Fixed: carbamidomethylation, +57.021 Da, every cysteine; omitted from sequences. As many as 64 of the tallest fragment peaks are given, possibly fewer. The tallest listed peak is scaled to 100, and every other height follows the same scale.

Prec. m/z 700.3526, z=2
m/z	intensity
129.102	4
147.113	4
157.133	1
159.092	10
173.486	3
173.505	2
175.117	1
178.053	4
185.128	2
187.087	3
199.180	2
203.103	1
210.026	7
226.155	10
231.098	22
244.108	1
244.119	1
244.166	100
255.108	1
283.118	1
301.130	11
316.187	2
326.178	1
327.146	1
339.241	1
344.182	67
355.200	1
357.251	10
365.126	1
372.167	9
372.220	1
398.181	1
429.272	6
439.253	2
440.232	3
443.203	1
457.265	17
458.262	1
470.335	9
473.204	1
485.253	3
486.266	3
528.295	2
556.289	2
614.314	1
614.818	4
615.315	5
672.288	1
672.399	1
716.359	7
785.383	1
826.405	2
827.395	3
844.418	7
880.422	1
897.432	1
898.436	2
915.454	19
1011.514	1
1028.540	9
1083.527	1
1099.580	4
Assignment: GGWALAQTENQPK (99%)
Theoretical neutral mass: 1398.6892 Da; Mass error: +1.0 ppm; Intensity explained: 61%; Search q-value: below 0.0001; From protein: Docking protein 1 (Dok1, P97465); Protein positions: 122-134; Organism: Mus musculus; Measured neutral mass: 1398.691 Da
Identified fragments:
129.102	4	y1-H2O
147.113	4	y1
157.133	1	internal AL-CO
159.092	10	immonium W
173.486	3	?
173.505	2	?
175.117	1	?
178.053	4	?
185.128	2	internal AL
187.087	3	?
199.180	2	?
203.103	1	internal TE-CO
210.026	7	?
226.155	10	y2-H2O
231.098	22	internal TE
244.108	1	internal GW
244.119	1	?
244.166	100	y2
255.108	1	?
283.118	1	b3-H2O
301.130	11	b3
316.187	2	?
326.178	1	?
327.146	1	?
339.241	1	?
344.182	67	?
355.200	1	y3-NH3
357.251	10	?
365.126	1	?
372.167	9	b4
372.220	1	?
398.181	1	?
429.272	6	?
439.253	2	?
440.232	3	?
443.203	1	?
457.265	17	?
458.262	1	?
470.335	9	?
473.204	1	internal QTEN
485.253	3	b5
486.266	3	y4
528.295	2	a6
556.289	2	b6
614.314	1	?
614.818	4	?
615.315	5	y5
672.288	1	?
672.399	1	?
716.359	7	y6
785.383	1	?
826.405	2	y7-H2O
827.395	3	y7-NH3
844.418	7	y7
880.422	1	?
897.432	1	?
898.436	2	y8-NH3
915.454	19	y8
1011.514	1	y9-NH3
1028.540	9	y9
1083.527	1	?
1099.580	4	y10

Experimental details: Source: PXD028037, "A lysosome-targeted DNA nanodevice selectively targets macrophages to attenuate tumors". The sample under study is from Mus musculus. The proteins underwent trypsin digestion. MS instrument: Orbitrap Fusion Lumos | fragmentation: HCD.